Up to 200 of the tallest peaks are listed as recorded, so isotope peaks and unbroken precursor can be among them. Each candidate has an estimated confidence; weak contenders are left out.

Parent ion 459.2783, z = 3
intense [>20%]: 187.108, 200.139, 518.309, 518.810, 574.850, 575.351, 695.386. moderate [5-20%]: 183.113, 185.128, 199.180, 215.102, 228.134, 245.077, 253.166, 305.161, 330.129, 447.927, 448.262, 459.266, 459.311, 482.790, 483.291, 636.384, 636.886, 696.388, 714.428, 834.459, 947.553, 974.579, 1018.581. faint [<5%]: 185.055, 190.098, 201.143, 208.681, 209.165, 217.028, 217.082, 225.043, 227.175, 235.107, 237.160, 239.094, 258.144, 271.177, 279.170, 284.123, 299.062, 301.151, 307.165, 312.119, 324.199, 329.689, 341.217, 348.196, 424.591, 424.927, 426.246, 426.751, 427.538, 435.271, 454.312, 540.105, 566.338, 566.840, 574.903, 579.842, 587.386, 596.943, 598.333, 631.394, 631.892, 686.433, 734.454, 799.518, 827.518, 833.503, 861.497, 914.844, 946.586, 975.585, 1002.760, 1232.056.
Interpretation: NLLALRPYLFR
ID confidence: secure
Alternative assignments: none in contention
Mods: none; Chemical formula: C66H106N18O14; Precursor error: -0.4 ppm; Intensity explained: 64%; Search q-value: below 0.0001; From protein: ABC transporter, ATP-binding protein (CT1501, Q8KCC2); Protein's organism: Chlorobaculum tepidum
Assignments:
ion	m/z
y3	435.271
y4	598.333
y5	695.386
y5^2	348.196
y6^2	426.246
y7^2	482.790
y8^2	518.309
y9^2	574.850
y10^2	631.394
b2	228.134
b3	341.217
y2-NH3	305.161
y6-NH3	834.459
y7-NH3	947.553
y8-NH3	1018.581
y9-NH3^2	566.338
a2	200.139
internal-LA	185.128
internal-LL-CO	199.180
internal-LL	227.175
internal-LALR	454.312
a2 M+1	201.143
y6^2 M+1	426.751
y7^2 M+1	483.291
y8^2 M+1	518.810
y9-NH3^2 M+1	566.840
y9^2 M+1	575.351
y10^2 M+1	631.892
y5 M+1	696.388

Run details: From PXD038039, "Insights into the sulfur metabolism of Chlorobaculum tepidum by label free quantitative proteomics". Organism(s): Chlorobaculum tepidum TLS. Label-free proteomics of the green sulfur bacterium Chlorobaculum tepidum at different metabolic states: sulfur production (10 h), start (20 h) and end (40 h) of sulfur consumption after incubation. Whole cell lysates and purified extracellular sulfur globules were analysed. Conditions of this sample: material: whole cell lysate; time: 20 hours post incubation. Digestion protease: trypsin. These are HCD spectra.